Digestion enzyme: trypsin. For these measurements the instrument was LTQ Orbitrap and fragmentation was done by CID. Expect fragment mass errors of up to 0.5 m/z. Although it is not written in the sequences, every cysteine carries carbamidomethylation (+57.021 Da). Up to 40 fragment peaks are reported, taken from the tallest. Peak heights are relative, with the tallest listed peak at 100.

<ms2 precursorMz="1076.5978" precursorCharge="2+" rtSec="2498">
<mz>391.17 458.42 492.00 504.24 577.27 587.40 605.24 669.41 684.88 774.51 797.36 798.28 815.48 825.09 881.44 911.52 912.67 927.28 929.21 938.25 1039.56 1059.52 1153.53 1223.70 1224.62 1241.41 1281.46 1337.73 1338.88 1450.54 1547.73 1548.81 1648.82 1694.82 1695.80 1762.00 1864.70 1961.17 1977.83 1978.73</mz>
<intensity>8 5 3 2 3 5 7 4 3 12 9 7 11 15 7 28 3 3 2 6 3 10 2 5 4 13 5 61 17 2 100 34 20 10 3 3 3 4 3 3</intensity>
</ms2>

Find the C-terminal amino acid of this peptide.
R = arginine.

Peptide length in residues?
Residues: 19.

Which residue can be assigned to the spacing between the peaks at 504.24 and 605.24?
gap=101.00; residue=threonine (T); residue mass=101.05

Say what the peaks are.
y4 458.42; y8 911.52; y9 1039.56; y10 1153.53; y12 1337.73; y12^2 669.41; y14 1547.73; y14^2 774.51; y15 1648.82; y15^2 825.09; y16 1762.00; y16^2 881.44; y17^2 938.25; b3 391.17; b4 504.24; b5 605.24; b7 815.48; b11 1241.41; b15 1694.82; b18 1977.83; y17-18^2 929.21; b5-18 587.40; b18-17 1961.17; b7-18 or y7-17 797.36; y12+i 1338.88; y14+i 1548.81; b15+i 1695.80; b18+i 1978.73

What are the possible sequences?
  NYILTPLPSNQPENIGLIR: high

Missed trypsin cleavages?
No.